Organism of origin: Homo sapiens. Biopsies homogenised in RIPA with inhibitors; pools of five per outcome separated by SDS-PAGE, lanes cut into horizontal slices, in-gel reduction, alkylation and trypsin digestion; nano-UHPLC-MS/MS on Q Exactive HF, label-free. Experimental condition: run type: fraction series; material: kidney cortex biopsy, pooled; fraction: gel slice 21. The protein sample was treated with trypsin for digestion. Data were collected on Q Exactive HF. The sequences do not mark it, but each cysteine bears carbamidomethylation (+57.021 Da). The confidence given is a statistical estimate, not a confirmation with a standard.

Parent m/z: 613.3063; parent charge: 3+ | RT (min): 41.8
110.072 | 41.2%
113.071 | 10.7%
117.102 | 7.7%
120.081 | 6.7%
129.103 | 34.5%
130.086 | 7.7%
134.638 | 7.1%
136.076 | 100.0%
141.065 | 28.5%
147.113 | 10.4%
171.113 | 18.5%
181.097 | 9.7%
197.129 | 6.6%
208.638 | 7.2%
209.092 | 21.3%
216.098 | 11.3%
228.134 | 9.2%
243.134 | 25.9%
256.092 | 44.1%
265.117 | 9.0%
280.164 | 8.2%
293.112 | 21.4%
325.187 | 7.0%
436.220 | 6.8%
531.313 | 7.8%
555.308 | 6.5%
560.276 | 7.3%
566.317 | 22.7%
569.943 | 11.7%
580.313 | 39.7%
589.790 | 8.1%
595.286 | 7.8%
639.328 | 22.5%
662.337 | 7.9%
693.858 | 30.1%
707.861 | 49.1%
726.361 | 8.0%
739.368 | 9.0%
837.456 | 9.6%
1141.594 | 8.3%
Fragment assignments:
immonium H 110.072
a2 113.071
immonium Y 136.076
b2 141.065
y2-H2O 243.134
b3 256.092
internal YE-CO 265.117
internal YE 293.112
b11²⁺ 589.790
b12²⁺ 639.328
b13²⁺ 707.861
y9 1141.594
Proposed sequence: [+26.0157]-GGDPSKEPERVVHYEI [possible, 40%]; alternatively another sequence or form [possible, 60%]